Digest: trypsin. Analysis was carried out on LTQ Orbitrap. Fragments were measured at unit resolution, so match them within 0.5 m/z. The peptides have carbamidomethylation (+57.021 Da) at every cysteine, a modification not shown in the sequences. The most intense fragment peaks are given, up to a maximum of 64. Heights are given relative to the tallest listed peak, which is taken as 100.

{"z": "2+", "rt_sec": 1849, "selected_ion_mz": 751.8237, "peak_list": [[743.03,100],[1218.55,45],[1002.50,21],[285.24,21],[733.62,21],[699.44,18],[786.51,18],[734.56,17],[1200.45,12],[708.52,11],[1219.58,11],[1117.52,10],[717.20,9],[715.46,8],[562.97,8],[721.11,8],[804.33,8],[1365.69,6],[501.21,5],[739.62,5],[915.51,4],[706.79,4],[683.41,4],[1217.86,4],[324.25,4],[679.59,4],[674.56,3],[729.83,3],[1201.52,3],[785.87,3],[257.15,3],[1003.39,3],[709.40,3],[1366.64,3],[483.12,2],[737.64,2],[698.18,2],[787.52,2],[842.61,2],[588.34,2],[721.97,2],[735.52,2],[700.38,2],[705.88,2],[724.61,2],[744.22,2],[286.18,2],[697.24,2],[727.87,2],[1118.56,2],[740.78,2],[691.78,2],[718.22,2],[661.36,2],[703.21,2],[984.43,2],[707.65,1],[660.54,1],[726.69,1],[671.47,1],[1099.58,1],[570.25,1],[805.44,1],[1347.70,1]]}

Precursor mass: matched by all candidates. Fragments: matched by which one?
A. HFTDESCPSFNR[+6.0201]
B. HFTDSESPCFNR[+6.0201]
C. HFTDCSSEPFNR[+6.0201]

Choice B, HFTDSESPCFNR[+6.0201]. The counts of b and y ions that match are 10 for A, 14 for B and 10 for C.

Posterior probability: 99%
Fragment annotation: 699.44: y5 | 786.51: y6 +S | 915.51: y7 +E | 1002.50: y8 +S | 1117.52: y9 +D | 1218.55: y10 +T | 1365.69: y11 +F | 683.41: y11^2+ | 285.24: b2 +HF | 501.21: b4 +TD | 588.34: b5 +S | 717.20: b6 +E | 804.33: b7 +S | 483.12: b4-18 | 570.25: b5-18 | 257.15: a2 | 743.03: precursor-18^2+ | 700.38: y5 M+1 | 718.22: b6 M+1 | 787.52: y6 M+1 | 805.44: b7 M+1 | 1003.39: y8 M+1 | 1118.56: y9 M+1 | 1219.58: y10 M+1 | 1366.64: y11 M+1